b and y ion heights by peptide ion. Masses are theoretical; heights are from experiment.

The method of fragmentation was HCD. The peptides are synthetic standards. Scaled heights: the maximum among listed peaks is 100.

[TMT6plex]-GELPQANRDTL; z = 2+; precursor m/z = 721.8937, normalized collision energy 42
132.102=2 "y1"
233.150=5 "y2"
287.192=17 "b1"
416.234=100 "b2"
504.278=4 "y4"
529.318=83 "b3"
548.309=5 "b8^2"
605.823=12 "b9^2"
618.321=4 "y5"
626.371=5 "b4"
656.346=2 "b10^2"
689.358=5 "y6"
754.430=18 "b5"
817.416=2 "y7"
825.467=6 "b6"
914.469=20 "y8"
939.510=4 "b7"
1027.553=9 "y9"
1156.596=2 "y10"

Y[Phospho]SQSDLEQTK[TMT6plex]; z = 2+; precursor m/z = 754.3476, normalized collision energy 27
331.069=15 "b2"
376.276=56 "y1"
459.128=35 "b3"
477.323=72 "y2"
546.160=22 "b4"
589.317=31 "y8^2"
605.382=84 "y3"
661.187=23 "b5"
734.425=100 "y4"
774.271=24 "b6"
847.509=34 "y5"
903.313=26 "b7"
962.536=40 "y6"
1031.372=12 "b8"
1049.568=69 "y7"
1132.419=10 "b9"

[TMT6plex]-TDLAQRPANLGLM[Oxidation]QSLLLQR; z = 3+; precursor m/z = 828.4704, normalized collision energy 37
175.119=89 "y1"
303.178=15 "y2"
331.218=17 "b1"
365.235=1 "y6^2"
416.262=17 "y3"
446.245=100 "b2"
457.766=45 "b6^2"
502.781=1 "y8^2"
529.346=19 "y4"
541.811=4 "b8^2"
559.329=36 "b3"
598.833=19 "b9^2"
630.366=45 "b4"
642.430=20 "y5"
655.375=12 "b10^2"
683.886=37 "b11^2"
729.462=22 "y6"
740.428=47 "b12^2"
758.425=28 "b5"
785.443=2 "y14^2"
813.945=9 "b13^2"
857.520=24 "y7"
877.975=5 "b14^2"
914.526=14 "b6"
921.491=10 "b15^2"
978.033=8 "b16^2"
1004.556=5 "y8"
1011.578=3 "b7"
1019.583=5 "y18^2"
1034.575=7 "b17^2"
1077.097=3 "y19^2"
1082.616=4 "b8"
1091.117=3 "b18^2"
1117.640=3 "y9"
1174.661=5 "y10"
1366.764=2 "b11"
1479.848=2 "b12"
1569.878=2 "y14"

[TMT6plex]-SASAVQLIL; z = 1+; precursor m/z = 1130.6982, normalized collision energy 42
317.202=34 "b1"
388.239=39 "b2"
475.271=98 "b3"
546.308=100 "b4"
645.377=46 "b5"
773.435=28 "b6"
886.520=2 "b7"

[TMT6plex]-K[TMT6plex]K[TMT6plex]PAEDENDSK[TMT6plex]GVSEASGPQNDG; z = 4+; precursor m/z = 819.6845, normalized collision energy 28
191.066=4 "y2"
305.109=14 "y3"
433.168=2 "y4"
452.953=3 "b6^3"
530.221=21 "y5"
572.324=3 "b9^3"
587.242=15 "y6"
674.274=10 "y7"
678.926=5 "b6^2"
720.421=18 "b11^3"
739.428=9 "b12^3"
745.311=4 "y8"
772.451=58 "b13^3"
844.476=42 "b15^3"
857.983=6 "b9^2"
868.155=73 "b16^3"
897.165=77 "b17^3"
901.499=3 "b10^2"
916.172=100 "b18^3"
991.210=49 "b20^3"
1029.224=3 "b21^3"